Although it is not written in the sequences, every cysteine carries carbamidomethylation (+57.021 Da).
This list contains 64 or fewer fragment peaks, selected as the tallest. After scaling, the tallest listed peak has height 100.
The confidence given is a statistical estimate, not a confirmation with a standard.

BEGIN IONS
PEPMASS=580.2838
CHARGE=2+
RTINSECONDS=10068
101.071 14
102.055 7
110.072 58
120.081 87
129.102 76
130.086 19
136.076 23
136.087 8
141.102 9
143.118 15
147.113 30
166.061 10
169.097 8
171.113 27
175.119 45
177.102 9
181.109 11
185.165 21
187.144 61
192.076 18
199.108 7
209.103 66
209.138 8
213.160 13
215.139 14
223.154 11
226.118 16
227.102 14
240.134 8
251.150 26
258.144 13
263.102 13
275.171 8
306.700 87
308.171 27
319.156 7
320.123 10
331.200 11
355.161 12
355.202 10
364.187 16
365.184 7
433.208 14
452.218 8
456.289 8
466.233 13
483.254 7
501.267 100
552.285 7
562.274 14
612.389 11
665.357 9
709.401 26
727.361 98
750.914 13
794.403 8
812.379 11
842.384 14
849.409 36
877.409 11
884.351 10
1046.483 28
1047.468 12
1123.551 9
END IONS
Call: IGFDPEPQEK - 99%
Modifications: none
Monoisotopic mass: 1158.5557 Da
Intensity explained: 41%
Bond coverage: 6 of 9
From protein: Sperm-associated microtubule inner protein 4 (SPMIP4, Q8N865)
Protein positions: 311-320
Neutral mass: 1158.553 Da
Order not shown by the fragments: P5-E6, P7-E9
Fragment ions: Q immonium (101.071); E immonium (102.055); F immonium (120.081); y1-H2O (129.102); y1-NH3 (130.086); a2 (143.118); y1 (147.113); b2 (171.113); y2-H2O (258.144); int GFD (320.123); int EPQ (355.161); y6(2+) (364.187); b4 (433.208); y4-H2O (483.254); y4 (501.267); y6 (727.361); y7 (842.384); y9 (1046.483)

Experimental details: Derived from Homo sapiens. The sample: material: ejaculated spermatozoa. Proteolysis was carried out with trypsin. Fragmentation used: HCD.